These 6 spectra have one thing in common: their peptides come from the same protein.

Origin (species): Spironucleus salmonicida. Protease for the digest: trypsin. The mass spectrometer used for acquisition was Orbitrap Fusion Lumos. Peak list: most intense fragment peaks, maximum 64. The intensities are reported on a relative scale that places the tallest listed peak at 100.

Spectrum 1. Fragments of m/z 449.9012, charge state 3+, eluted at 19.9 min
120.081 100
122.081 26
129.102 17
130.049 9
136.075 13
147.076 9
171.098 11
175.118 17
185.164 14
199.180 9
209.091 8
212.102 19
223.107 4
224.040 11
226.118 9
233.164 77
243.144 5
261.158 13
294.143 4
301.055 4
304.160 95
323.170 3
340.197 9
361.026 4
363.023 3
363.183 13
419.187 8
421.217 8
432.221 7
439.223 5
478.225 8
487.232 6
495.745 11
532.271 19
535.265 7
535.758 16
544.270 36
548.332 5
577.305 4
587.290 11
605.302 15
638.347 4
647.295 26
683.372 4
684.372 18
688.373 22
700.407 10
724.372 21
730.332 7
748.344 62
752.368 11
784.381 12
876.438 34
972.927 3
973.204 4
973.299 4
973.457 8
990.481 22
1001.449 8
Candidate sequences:
1. FLPNKTDLDER - 99%
What each peak is: 175.118 is y1 | 304.160 is y2 | 419.187 is y3 | 532.271 is y4 | 647.295 is y5 | 748.344 is y6 | 876.438 is y7 | 990.481 is y8 | 495.745 is y8 2+ | 544.270 is y9 2+ | 363.183 is y9 3+ | 261.158 is b2 | 587.290 is b10 2+ | 730.332 is y6-H2O | 973.457 is y8-NH3 | 487.232 is y8-NH3 2+ | 535.265 is y9-H2O 2+ | 535.758 is y9-NH3 2+ | 340.197 is b3-H2O | 684.372 is b6-NH3 | 233.164 is a2 | 212.102 is PN internal | 243.144 is NK internal | 120.081 is immonium F

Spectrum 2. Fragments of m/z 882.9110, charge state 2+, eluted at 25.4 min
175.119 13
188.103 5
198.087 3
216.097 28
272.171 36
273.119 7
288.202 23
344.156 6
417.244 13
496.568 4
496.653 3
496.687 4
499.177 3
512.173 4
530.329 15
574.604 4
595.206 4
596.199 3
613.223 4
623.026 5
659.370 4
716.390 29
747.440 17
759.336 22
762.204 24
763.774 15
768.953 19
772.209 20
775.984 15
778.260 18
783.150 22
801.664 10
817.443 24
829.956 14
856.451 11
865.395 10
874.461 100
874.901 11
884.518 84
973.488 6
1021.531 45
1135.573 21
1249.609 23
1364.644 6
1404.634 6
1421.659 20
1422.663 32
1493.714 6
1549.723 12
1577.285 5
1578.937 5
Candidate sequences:
1. NTGAGDNNFGTGELELR - 99%
What each peak is: 175.119 is y1 | 288.202 is y2 | 417.244 is y3 | 530.329 is y4 | 659.370 is y5 | 716.390 is y6 | 817.443 is y7 | 874.461 is y8 | 1021.531 is y9 | 1135.573 is y10 | 1249.609 is y11 | 1364.644 is y12 | 1421.659 is y13 | 1549.723 is y15 | 216.097 is b2 | 273.119 is b3 | 344.156 is b4 | 856.451 is y8-H2O | 1404.634 is y13-NH3 | 198.087 is b2-H2O | 499.177 is b6-NH3 | 613.223 is b7-NH3 | 188.103 is a2 | 1422.663 is y13 isotope

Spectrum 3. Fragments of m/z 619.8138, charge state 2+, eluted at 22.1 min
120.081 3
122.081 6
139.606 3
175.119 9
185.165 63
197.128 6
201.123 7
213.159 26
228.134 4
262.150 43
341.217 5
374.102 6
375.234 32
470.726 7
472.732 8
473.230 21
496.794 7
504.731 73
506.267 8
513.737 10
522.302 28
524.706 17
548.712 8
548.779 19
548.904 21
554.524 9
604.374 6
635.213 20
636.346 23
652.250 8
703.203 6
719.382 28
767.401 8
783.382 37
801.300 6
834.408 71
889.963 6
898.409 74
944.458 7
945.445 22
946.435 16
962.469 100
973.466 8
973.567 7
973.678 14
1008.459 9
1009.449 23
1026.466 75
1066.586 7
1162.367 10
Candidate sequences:
1. LVQDM[Oxidation]NFISR - 99%
What each peak is: 175.119 is y1 | 262.150 is y2 | 375.234 is y3 | 522.302 is y4 | 636.346 is y5 | 783.382 is y6 | 898.409 is y7 | 1026.466 is y8 | 513.737 is y8 2+ | 213.159 is b2 | 341.217 is b3 | 719.382 is y6-CH4SO | 834.408 is y7-CH4SO | 962.469 is y8-CH4SO | 1008.459 is y8-H2O | 1009.449 is y8-NH3 | 504.731 is y8-H2O 2+ | 185.165 is a2 | 201.123 is IS internal | 228.134 is VQ internal | 120.081 is immonium F

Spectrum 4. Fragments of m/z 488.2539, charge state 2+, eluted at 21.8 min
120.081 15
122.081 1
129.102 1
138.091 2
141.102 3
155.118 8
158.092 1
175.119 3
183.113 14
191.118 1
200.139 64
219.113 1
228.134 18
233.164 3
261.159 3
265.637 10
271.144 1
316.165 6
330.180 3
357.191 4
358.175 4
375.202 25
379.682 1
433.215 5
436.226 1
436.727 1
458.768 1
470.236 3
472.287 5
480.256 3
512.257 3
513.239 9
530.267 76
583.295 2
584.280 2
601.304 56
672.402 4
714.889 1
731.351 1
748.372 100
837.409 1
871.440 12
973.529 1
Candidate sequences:
1. NLFAPSNGR - 99%
What each peak is: 175.119 is y1 | 433.215 is y4 | 530.267 is y5 | 265.637 is y5 2+ | 601.304 is y6 | 748.372 is y7 | 228.134 is b2 | 375.202 is b3 | 158.092 is y1-NH3 | 512.257 is y5-H2O | 513.239 is y5-NH3 | 583.295 is y6-H2O | 584.280 is y6-NH3 | 731.351 is y7-NH3 | 357.191 is b3-H2O | 358.175 is b3-NH3 | 200.139 is a2 | 191.118 is FA-CO internal | 219.113 is FA internal | 233.164 is LF-CO internal | 261.159 is LF internal | 316.165 is FAP internal | 120.081 is immonium F

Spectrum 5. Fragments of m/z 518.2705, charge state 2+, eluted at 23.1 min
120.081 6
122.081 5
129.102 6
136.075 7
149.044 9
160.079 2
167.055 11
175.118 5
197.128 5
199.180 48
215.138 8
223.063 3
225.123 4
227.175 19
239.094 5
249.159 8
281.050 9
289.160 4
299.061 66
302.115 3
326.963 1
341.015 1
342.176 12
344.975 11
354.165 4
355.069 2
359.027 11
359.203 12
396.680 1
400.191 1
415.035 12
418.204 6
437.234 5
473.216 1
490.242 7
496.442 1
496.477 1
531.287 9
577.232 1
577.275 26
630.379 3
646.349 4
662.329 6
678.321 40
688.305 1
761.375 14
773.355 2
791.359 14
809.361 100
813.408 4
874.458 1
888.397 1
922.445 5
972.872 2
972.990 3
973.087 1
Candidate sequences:
1. LIMTSMPSR - 99%
What each peak is: 175.118 is y1 | 359.203 is y3 | 490.242 is y4 | 577.275 is y5 | 678.321 is y6 | 809.361 is y7 | 922.445 is y8 | 227.175 is b2 | 342.176 is y3-NH3 | 473.216 is y4-NH3 | 199.180 is a2

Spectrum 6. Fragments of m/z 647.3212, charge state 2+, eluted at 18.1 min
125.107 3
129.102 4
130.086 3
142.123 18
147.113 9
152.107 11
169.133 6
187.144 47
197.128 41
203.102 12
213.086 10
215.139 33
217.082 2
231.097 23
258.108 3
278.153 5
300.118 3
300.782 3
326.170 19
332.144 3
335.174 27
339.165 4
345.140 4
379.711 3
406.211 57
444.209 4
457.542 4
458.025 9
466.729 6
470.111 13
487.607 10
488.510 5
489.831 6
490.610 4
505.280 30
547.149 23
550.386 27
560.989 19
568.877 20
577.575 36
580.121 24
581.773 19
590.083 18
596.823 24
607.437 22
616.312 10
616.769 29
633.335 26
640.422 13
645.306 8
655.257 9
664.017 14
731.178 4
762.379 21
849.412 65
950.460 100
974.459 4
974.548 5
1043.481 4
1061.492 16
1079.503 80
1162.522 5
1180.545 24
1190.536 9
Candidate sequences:
1. LTETSEQVAGMK - 99%
What each peak is: 147.113 is y1 | 278.153 is y2 | 335.174 is y3 | 406.211 is y4 | 505.280 is y5 | 633.335 is y6 | 762.379 is y7 | 849.412 is y8 | 950.460 is y9 | 1079.503 is y10 | 1180.545 is y11 | 215.139 is b2 | 129.102 is y1-H2O | 130.086 is y1-NH3 | 616.312 is y6-NH3 | 466.729 is y9-H2O 2+ | 1061.492 is y10-H2O | 581.773 is y11-H2O 2+ | 197.128 is b2-H2O | 326.170 is b3-H2O | 187.144 is a2 | 203.102 is TE-CO internal | 213.086 is TE-H2O internal | 217.082 is SE internal | 231.097 is TE internal | 258.108 is EQ internal | 332.144 is TET internal | 345.140 is SEQ internal | 444.209 is SEQV internal

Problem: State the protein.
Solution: Dynein heavy chain (SS50377_18281, V6LE55).